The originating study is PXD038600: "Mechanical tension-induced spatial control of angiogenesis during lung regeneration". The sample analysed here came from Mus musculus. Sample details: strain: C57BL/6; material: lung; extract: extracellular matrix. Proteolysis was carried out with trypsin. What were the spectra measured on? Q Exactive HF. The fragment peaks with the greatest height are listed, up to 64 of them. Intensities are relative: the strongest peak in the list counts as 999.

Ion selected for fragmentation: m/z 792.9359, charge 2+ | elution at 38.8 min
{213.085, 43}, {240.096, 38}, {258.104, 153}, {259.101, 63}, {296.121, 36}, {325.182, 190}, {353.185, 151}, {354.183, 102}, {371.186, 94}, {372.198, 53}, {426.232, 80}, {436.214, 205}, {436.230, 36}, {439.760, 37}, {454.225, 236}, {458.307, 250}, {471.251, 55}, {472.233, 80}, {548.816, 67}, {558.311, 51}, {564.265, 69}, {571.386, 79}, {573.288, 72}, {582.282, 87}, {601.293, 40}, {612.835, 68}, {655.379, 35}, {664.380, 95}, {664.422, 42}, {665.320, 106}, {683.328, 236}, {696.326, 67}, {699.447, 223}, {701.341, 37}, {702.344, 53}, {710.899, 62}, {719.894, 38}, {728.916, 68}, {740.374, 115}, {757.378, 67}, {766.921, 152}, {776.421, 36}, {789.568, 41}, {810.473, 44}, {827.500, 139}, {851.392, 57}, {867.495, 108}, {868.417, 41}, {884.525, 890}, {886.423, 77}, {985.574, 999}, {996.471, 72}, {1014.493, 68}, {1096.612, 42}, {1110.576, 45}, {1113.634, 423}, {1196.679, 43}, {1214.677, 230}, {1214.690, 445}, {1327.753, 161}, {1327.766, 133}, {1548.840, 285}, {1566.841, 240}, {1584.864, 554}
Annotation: 458.307 -> y4 | 571.386 -> y5 +L | 699.447 -> y6 +Q | 827.500 -> y7 +Q | 884.525 -> y8 +G | 985.574 -> y9 +T | 1113.634 -> y10 +Q | 1214.690 -> y11 +T | 1327.766 -> y12 +L | 664.380 -> y12 2+ | 258.104 -> b2 +EQ | 371.186 -> b3 +L | 472.233 -> b4 +T | 701.341 -> b6 +QT | 886.423 -> b8 +GQ | 1014.493 -> b9 +Q | 810.473 -> y7-NH3 | 867.495 -> y8-NH3 | 1096.612 -> y10-NH3 | 548.816 -> y10-NH3 2+ | 1196.679 -> y11-H2O | 655.379 -> y12-H2O 2+ | 719.894 -> y13-NH3 2+ | 240.096 -> b2-H2O | 353.185 -> b3-H2O | 454.225 -> b4-H2O | 582.282 -> b5-H2O | 683.328 -> b6-H2O | 868.417 -> b8-H2O | 996.471 -> b9-H2O | 1584.864 -> precursor | 471.251 -> QLTQ internal
Peptide matches: {"EQLTQTGQQLGLIR": 0.99}
Calculated monoisotopic mass: 1583.8631 Da | Precursor mass error: -3.7 ppm | Matched intensity: 67% | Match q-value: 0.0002 | Protein match: Ciliary rootlet coiled-coil protein 2 (Crocc2, F6XLV1) | Species: Mus musculus | Observed mass: 1583.857 Da